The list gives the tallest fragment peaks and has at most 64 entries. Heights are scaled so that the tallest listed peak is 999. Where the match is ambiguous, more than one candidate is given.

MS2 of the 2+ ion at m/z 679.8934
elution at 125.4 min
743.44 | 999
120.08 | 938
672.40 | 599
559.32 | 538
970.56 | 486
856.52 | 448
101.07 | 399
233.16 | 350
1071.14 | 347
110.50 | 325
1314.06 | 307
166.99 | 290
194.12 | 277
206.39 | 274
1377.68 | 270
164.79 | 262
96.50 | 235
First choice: FLQNLALALAER
Confidence: 90%
Other contenders: none found
Calculated mass: 1357.7718 Da
Precursor mass error: +0.3 ppm
Matched intensity: 65%
Bonds covered: 5 of 11
Source protein: Alpha-2 globin (Q19LH2)
Taxon: Sparus aurata
Observed mass: 1357.772 Da
Fragment matches: 101.07 is imm. Q, 120.08 is imm. F, 233.16 is a2, 559.32 is y5, 672.40 is y6, 743.44 is y7, 856.52 is y8, 970.56 is y9

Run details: Biological source: Sparus aurata. Conditions of this sample: material: skin mucus; treatment: hypoxia. Digested with trypsin. The spectra were recorded on Q Exactive.